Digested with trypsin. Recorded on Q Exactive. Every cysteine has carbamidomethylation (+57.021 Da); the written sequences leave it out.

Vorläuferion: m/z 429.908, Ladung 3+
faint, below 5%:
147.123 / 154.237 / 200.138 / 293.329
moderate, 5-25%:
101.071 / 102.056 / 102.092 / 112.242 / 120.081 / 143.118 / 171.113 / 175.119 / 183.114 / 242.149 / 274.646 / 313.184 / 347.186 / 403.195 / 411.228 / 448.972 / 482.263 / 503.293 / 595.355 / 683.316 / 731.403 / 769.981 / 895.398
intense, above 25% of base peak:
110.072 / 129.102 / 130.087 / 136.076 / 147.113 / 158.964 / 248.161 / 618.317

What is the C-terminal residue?
K = lysine.

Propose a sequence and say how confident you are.
KAVEHQIAYTK (high, 99%)

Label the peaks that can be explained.
Q immonium 101.071, E immonium 102.056, H immonium 110.072, y1-H2O 129.102, y1-NH3 130.087, Y immonium 136.076, internal AV-CO 143.118, y1 147.113, internal AV 171.113, b2-NH3 183.114, b2 200.138, internal QI 242.149, y2 248.161, b5-NH3(2+) 274.646, b6(2+) 347.186, y3 411.228, y4 482.263, y5 595.355

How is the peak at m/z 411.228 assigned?
The peak at m/z 411.228 belongs to y3, i.e. the last 3 residues (YTK), charge 1+.

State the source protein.
Trans-2-enoyl-CoA reductase [NADH] (fabV, S5ZPF0, Treponema pedis), residues 22 to 32.

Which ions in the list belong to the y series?
y1, y2, y3, y4 and y5.

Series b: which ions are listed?
b2 and b6.